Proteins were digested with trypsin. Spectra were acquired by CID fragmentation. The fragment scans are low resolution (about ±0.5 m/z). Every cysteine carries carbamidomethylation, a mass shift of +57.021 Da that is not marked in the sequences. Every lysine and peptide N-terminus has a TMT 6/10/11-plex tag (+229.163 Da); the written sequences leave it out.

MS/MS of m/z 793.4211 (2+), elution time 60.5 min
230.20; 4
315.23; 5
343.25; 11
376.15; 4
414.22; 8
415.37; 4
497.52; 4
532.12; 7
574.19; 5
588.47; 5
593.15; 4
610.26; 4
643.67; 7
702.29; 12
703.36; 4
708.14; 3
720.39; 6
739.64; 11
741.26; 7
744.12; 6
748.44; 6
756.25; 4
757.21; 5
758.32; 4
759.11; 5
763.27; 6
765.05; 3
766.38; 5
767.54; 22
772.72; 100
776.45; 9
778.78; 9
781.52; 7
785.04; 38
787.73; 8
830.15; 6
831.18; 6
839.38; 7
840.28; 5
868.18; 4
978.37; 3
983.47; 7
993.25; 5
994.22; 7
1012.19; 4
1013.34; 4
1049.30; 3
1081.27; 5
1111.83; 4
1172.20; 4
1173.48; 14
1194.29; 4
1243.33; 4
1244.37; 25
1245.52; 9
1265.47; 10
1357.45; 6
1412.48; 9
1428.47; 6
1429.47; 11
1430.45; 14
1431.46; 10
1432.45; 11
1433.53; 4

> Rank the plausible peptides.
LACQQYSLAFR
Match probability: 0.99
Also possible: none

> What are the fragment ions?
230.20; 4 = unknown
315.23; 5 = a1
343.25; 11 = b1
376.15; 4 = y3-NH3
414.22; 8 = b2
415.37; 4 = unknown
497.52; 4 = unknown
532.12; 7 = unknown
574.19; 5 = b3
588.47; 5 = unknown
593.15; 4 = y5
610.26; 4 = unknown
643.67; 7 = unknown
702.29; 12 = b4
703.36; 4 = b4 iso1
708.14; 3 = unknown
720.39; 6 = unknown
739.64; 11 = unknown
741.26; 7 = unknown
744.12; 6 = unknown
748.44; 6 = unknown
756.25; 4 = y6
757.21; 5 = unknown
758.32; 4 = unknown
759.11; 5 = unknown
763.27; 6 = unknown
765.05; 3 = unknown
766.38; 5 = unknown
767.54; 22 = unknown
772.72; 100 = unknown
776.45; 9 = unknown
778.78; 9 = unknown
781.52; 7 = unknown
785.04; 38 = unknown
787.73; 8 = unknown
830.15; 6 = unknown
831.18; 6 = unknown
839.38; 7 = unknown
840.28; 5 = unknown
868.18; 4 = unknown
978.37; 3 = unknown
983.47; 7 = unknown
993.25; 5 = unknown
994.22; 7 = unknown
1012.19; 4 = unknown
1013.34; 4 = unknown
1049.30; 3 = unknown
1081.27; 5 = unknown
1111.83; 4 = unknown
1172.20; 4 = unknown
1173.48; 14 = unknown
1194.29; 4 = unknown
1243.33; 4 = unknown
1244.37; 25 = unknown
1245.52; 9 = unknown
1265.47; 10 = unknown
1357.45; 6 = unknown
1412.48; 9 = unknown
1428.47; 6 = unknown
1429.47; 11 = unknown
1430.45; 14 = unknown
1431.46; 10 = unknown
1432.45; 11 = unknown
1433.53; 4 = unknown